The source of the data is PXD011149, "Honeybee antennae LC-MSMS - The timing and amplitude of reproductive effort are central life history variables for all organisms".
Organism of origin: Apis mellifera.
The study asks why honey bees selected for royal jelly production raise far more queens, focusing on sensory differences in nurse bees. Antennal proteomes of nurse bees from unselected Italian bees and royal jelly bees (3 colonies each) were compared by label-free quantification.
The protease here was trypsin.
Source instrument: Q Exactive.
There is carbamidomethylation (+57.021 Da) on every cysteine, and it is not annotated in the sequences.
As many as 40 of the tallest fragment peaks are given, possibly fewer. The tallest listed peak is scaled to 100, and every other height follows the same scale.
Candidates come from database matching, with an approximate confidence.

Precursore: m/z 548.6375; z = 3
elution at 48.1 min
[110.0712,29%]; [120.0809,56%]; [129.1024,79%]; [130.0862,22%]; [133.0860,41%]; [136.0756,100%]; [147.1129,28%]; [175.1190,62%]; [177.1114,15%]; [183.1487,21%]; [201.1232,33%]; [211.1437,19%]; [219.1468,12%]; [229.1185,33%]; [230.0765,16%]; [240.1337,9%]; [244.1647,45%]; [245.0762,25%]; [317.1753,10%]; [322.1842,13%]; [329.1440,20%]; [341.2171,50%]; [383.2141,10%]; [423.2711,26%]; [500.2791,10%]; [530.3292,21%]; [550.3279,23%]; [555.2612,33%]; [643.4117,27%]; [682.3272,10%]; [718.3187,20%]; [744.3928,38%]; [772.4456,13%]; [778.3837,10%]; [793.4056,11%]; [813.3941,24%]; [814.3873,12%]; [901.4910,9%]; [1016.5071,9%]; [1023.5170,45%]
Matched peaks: y1 = 175.1190, b4 = 500.2791, y4 = 530.3292, y5 = 643.4117, y12^2 = 744.3928, y6 = 772.4456, y7 = 901.4910, y8 = 1016.5071
Peptide call: RLTEKDEEIEIIR
How sure: very strong
Theoretical neutral mass: 1642.8890 Da
From protein: Paramyosin (LOC409787, A0A7M7L7D3)
Organism: Apis mellifera
Measured neutral mass: 1642.891 Da
Order not fixed by the main ion series: L2-E4, E10-I12